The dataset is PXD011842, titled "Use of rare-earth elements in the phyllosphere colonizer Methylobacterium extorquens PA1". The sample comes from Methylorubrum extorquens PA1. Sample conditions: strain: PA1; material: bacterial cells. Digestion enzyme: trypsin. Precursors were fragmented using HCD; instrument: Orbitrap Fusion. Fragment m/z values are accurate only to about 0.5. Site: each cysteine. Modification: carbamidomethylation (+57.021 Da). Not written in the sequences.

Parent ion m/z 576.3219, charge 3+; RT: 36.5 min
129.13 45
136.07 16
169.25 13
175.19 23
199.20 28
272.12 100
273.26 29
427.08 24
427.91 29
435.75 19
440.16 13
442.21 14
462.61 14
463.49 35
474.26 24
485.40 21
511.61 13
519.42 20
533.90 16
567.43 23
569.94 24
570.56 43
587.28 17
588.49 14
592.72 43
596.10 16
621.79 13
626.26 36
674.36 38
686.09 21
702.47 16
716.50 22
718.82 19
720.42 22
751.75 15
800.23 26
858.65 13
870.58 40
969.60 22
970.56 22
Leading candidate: KPVDGMTKPVTVLGER
Posterior probability: 90%
Modified residues: none
Molecular formula: C75H131N21O23S
Monoisotopic mass: 1725.9447 Da
Precursor mass error: -0.5 ppm
Share of listed intensity explained: 26%
Bond coverage: 7 of 15
Interpreted peaks:
* 175.19 = y1
* 474.26 = y4
* 674.36 = y6
* 870.58 = y8
* 435.75 = y8++
* 751.75 = y14++
* 800.23 = y15++
* 533.90 = y15+++
* 440.16 = b4
* 570.56 = parent-H2O+++